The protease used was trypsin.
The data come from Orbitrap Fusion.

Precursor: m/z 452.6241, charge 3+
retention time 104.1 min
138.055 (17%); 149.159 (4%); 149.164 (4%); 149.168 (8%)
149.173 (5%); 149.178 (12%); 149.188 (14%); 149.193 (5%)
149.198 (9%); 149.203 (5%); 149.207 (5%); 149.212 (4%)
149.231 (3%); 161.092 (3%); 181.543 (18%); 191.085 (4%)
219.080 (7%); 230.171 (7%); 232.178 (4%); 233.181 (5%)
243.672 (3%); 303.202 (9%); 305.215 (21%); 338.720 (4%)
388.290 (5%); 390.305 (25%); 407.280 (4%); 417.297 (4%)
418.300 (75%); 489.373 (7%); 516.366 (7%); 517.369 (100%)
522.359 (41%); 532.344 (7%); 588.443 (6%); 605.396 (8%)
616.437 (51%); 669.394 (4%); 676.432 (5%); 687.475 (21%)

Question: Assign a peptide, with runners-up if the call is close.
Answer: [+304.2071]-IVVAM[+15.9949]AK[+304.2071] (secure)

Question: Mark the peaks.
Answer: AM[+15.9949]-CO internal 191.085; AM[+15.9949] internal 219.080; tag ion 305.215; a1 390.305; b1 418.300; a2 489.373; b2 517.369; y2 522.359; a3 588.443; y3-CH4SO 605.396; b3 616.437; y3 669.394; y4-CH4SO 676.432; b4 687.475

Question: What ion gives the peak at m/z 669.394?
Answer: At m/z 669.394: y3, corresponding to the last 3 residues (MAK), charge 1+.

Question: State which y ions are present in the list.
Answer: y2 and y3.

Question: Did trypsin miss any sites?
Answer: Zero missed sites.